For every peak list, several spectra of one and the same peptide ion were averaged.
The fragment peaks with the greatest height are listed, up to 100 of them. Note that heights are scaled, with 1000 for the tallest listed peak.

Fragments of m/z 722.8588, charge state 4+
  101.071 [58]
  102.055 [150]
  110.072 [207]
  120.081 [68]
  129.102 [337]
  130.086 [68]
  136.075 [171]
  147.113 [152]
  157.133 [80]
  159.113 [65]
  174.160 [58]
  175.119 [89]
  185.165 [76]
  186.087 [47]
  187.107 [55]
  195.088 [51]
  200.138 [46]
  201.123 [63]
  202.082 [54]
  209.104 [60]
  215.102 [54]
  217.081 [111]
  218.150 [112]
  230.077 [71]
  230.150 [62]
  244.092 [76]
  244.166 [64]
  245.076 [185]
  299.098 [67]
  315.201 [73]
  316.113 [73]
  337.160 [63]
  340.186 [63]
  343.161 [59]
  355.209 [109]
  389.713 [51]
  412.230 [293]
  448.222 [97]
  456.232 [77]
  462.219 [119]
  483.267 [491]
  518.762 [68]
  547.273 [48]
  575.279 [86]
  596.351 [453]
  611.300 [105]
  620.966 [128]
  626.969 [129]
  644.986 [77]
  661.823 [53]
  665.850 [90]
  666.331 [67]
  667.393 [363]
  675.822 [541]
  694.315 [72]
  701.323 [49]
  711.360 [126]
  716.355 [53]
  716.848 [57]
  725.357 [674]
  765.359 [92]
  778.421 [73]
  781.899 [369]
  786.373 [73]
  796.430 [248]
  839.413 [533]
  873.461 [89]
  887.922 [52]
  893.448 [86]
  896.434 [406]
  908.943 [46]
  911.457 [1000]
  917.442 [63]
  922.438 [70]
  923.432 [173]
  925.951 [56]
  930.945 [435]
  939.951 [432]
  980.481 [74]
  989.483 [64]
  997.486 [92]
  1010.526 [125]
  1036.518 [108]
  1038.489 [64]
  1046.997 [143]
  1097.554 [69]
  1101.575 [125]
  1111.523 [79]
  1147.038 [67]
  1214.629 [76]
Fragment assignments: 147.113 -> y(1) +K | 218.150 -> y(2) +A | 355.209 -> y(3) +H | 412.230 -> y(4) +G | 483.267 -> y(5) +A | 596.351 -> y(6) +L | 667.393 -> y(7) +A | 796.430 -> y(8) +E | 911.457 -> y(9) +D | 456.232 -> y(9)++ | 1010.526 -> y(10) +V | 1097.554 -> y(11) +S | 217.081 -> b(2) +TD | 575.279 -> b(5) +TTR | 786.373 -> b(7) +PN | 923.432 -> b(8) +H | 462.219 -> b(8)++ | 1036.518 -> b(9) +L | 518.762 -> b(9)++ | 547.273 -> b(10)++ +G | 611.300 -> b(11)++ +Q | 675.822 -> b(12)++ +E | 725.357 -> b(13)++ +V | 781.899 -> b(14)++ +I | 839.413 -> b(15)++ +D | 896.434 -> b(16)++ +N | 939.951 -> b(17)++ +S | 626.969 -> b(17)+++ | 989.483 -> b(18)++ +V | 1046.997 -> b(19)++ +D | 1111.523 -> b(20)++ +E | 1147.038 -> b(21)++ +A | 129.102 -> y(1)-H2O | 130.086 -> y(1)-NH3 | 200.138 -> y(2)-H2O | 201.123 -> y(2)-NH3 | 778.421 -> y(8)-H2O | 389.713 -> y(8)-H2O++ | 893.448 -> y(9)-H2O | 711.360 -> y(14)-H2O++ | 716.355 -> b(13)-H2O++ | 716.848 -> b(13)-NH3++ | 887.922 -> b(16)-NH3++ | 930.945 -> b(17)-H2O++ | 980.481 -> b(18)-H2O++ | 1038.489 -> b(19)-NH3++ | 159.113 -> int(SV-CO) | 186.087 -> int(GQ) | 187.107 -> int(SV) | 195.088 -> int(GH) | 202.082 -> int(NS) | 209.104 -> int(HA) | 215.102 -> int(VD) | 230.077 -> int(DN) | 245.076 -> int(DE) | 316.113 -> int(DEA) | 337.160 -> int(AGHA) | 343.161 -> int(IDN) | 101.071 -> immonium Q | 102.055 -> immonium E | 110.072 -> immonium H
Interpretation: TDTTRPNHLGQEVIDNSVDEALAGHAK
ID confidence: 0.99
Intensity explained: 82% | Backbone bonds with an ion: 22 of 26

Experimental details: Origin (species): Escherichia coli. The peptide ions were fragmented by HCD.